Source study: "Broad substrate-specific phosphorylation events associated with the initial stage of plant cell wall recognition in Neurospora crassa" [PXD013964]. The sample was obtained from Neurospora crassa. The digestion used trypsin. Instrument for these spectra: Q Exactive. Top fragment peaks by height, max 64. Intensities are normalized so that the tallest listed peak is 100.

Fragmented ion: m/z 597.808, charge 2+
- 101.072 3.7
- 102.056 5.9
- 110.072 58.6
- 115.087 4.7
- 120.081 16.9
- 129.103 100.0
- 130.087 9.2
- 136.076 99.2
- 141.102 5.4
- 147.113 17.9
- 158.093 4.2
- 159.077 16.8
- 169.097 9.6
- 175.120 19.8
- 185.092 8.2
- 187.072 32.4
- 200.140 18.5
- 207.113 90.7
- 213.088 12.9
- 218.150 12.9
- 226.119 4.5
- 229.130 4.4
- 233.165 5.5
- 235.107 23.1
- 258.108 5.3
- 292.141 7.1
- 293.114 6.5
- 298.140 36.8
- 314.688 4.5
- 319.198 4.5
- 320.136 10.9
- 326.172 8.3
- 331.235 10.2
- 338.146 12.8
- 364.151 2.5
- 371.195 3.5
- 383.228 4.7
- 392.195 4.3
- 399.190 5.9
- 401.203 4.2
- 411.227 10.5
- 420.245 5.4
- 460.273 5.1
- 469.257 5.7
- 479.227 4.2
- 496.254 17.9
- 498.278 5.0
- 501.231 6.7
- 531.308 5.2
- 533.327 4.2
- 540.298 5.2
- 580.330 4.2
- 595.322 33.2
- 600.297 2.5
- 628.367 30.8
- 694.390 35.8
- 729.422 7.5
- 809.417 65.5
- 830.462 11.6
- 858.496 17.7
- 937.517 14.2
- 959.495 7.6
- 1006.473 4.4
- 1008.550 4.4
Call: DAAKDVVSYAR
Estimated confidence: 99%
Mods: none
Calculated mass: 1193.6041 Da
Bonds covered: 8 of 10
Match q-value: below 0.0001
Peaks accounted for:
mz,ion
136.076,immonium Y
158.093,y(1)-NH3
159.077,a(2)
175.120,y(1)
187.072,b(2)
229.130,y(2)-NH3
258.108,b(3)
292.141,b(6)-NH3++
392.195,y(3)-NH3
401.203,int(DVVS)
469.257,y(8)++
479.227,y(4)-NH3
496.254,y(4)
501.231,b(5)
540.298,y(10)++
595.322,y(5)
600.297,b(6)
694.390,y(6)
809.417,y(7)
937.517,y(8)
1008.550,y(9)